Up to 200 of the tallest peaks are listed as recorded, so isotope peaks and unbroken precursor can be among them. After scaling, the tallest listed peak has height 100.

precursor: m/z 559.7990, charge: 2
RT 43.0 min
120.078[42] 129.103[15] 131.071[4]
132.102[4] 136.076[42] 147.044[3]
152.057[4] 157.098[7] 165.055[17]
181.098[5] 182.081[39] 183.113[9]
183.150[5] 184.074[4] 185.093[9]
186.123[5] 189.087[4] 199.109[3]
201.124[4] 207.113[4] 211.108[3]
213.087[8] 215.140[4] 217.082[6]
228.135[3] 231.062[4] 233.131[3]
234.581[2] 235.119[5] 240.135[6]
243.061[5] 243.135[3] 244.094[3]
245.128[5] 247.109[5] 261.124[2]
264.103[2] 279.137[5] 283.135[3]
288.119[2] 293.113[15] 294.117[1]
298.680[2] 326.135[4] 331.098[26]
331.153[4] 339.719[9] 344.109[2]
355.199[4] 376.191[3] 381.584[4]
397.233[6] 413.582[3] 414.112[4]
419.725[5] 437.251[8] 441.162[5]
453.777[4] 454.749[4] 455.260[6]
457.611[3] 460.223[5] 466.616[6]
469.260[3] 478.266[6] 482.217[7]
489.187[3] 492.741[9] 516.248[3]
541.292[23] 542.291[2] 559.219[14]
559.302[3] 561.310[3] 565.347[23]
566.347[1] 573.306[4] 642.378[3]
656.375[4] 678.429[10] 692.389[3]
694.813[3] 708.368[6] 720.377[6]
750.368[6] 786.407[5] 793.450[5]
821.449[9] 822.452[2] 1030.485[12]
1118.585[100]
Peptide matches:
  [Gln->pyro-Glu]-QVDDIKRVY	99%
Modifications: cyclisation to pyroglutamate on the N-terminus | Molecular formula: C50H79N13O16 | Theoretical neutral mass: 1117.5768 Da | Intensity explained: 38% | Cleavages seen: 7 of 8 | Protein's organism: Homo sapiens | Measured neutral mass: 1117.583 Da
Peak annotations:
m/z 136.076: imm(Y)
m/z 182.081: y1
m/z 183.113: a2
m/z 211.108: b2
m/z 326.135: b3
m/z 339.719: y5^2
m/z 397.233: y6^2
m/z 419.725: b7^2
m/z 437.251: y3
m/z 441.162: b4
m/z 454.749: y7^2
m/z 469.260: b8^2
m/z 565.347: y4
m/z 566.347: y4 isotope
m/z 678.429: y5
m/z 1118.585: p
Apparently also in the isolation window: SPM[Oxidation]KLFSEY, 2+, precursor 559.27. Ions: b2 185.093, b4 460.223, b5 573.306, b6 720.377, y6 786.407

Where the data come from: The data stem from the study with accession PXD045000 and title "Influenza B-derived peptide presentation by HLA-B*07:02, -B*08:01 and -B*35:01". Sample species: Homo sapiens. Sample conditions: strain: C1R.B*35:01; material: B-lymphoblastoid cells; genotype: transfected with HLA-B*35:01; treatment: uninfected; extract: HLA class I peptides immunopurified with W6/32 antibody; fraction: pool 5. Which protease was used? None; the peptides were measured undigested. The data come from Q Exactive.